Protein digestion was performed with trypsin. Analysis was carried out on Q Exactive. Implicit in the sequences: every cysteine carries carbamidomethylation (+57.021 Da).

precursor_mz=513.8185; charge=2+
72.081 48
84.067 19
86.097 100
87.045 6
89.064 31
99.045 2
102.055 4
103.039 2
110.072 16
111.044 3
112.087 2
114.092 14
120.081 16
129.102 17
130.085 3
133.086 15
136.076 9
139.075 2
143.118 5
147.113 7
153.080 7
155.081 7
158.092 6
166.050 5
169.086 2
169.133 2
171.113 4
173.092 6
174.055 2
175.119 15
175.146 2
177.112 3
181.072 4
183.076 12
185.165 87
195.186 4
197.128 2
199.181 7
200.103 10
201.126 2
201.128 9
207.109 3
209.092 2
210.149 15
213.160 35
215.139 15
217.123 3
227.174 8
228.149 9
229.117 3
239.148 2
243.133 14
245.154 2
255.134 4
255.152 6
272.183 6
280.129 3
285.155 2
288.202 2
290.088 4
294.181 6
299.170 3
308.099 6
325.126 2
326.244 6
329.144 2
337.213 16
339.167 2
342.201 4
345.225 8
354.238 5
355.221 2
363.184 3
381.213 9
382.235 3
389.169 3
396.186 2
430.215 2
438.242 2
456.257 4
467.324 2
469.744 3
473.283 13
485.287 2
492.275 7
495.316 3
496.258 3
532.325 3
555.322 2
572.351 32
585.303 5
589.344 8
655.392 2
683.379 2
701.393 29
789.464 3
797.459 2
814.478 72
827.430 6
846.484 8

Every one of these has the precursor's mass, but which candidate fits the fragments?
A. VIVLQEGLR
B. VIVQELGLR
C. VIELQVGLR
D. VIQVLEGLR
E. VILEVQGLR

VILEVQGLR, listed as E. Matching b and y ions: 5 for A, 6 for B, 7 for C, 6 for D and 9 for E.

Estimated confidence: secure
Peak annotations:
175.119	y1
288.202	y2
345.225	y3
473.283	y4
572.351	y5
701.393	y6
814.478	y7
213.160	b2
326.244	b3
158.092	y1-NH3
456.257	y4-NH3
555.322	y5-NH3
683.379	y6-H2O
797.459	y7-NH3
185.165	a2
143.118	internal-GL-CO
171.113	internal-GL
199.181	internal-IL-CO
201.126	internal-EV-CO
215.139	internal-LE-CO
227.174	internal-IL
229.117	internal-EV
243.133	internal-LE
285.155	internal-VQG
299.170	internal-QGL
342.201	internal-LEV
72.081	Imm-V
86.097	Imm-L/I
102.055	Imm-E
112.087	Imm-R-NH3